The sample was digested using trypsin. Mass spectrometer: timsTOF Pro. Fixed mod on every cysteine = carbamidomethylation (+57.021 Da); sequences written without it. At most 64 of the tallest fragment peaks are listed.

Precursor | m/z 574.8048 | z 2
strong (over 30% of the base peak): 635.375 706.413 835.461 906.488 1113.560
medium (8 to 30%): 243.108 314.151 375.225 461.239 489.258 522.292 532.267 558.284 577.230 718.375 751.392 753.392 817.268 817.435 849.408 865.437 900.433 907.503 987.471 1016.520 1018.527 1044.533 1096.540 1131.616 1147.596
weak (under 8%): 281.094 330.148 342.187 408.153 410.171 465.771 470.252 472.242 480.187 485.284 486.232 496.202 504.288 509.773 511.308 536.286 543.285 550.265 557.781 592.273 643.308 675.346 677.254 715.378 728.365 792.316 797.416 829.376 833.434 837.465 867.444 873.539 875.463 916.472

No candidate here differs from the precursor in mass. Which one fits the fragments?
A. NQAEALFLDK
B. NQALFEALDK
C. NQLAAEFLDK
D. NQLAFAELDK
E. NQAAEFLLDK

NQAEALFLDK, labeled A.

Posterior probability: 0.99
Fragment annotation: 243.108 is b2, 314.151 is b3, 375.225 is y3, 461.239 is int. EALF, 504.288 is y4-H2O, 522.292 is y4, 635.375 is y5, 706.413 is y6, 817.435 is y7-H2O, 835.461 is y7, 906.488 is y8